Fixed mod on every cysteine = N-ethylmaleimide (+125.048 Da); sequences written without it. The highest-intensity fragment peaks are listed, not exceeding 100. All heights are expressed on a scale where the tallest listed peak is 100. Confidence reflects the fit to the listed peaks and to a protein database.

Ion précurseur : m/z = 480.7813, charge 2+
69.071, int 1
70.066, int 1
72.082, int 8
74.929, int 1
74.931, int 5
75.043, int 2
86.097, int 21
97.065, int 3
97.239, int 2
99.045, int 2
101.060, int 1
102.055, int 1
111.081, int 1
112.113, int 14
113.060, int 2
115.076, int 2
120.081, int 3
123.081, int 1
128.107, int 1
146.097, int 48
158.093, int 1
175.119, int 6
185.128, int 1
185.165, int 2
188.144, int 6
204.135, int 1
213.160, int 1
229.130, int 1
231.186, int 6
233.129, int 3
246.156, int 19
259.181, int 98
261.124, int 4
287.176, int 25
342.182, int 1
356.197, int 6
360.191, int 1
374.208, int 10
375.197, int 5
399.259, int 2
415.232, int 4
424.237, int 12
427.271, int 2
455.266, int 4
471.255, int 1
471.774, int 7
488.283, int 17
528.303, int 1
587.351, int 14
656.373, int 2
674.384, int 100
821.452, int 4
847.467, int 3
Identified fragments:
175.119	y1 +R
246.156	y2 +A
375.197	y3 +E
488.283	y4 +L
587.351	y5 +V
674.384	y6 +S
821.452	y7 +F
287.176	b2 +[Delta:H(2)C(2)]-IF
374.208	b3 +S
158.093	y1-NH3
229.130	y2-NH3
471.255	y4-NH3
656.373	y6-H2O
356.197	b3-H2O
455.266	b4-H2O
112.113	a1
259.181	a2
471.774	parent-H2O(2+)
185.165	VL-CO internal
213.160	VL internal
72.082	V immonium
86.097	L/I immonium
102.055	E immonium
120.081	F immonium
Peptide candidates:
1. [Delta:H(2)C(2)]-IFSVLEAR (confidence 75%)

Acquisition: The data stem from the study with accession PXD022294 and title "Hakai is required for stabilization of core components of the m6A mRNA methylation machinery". Material from Drosophila melanogaster was analysed. Digestion: trypsin. MS/MS on Q Exactive Plus, fragmentation by HCD.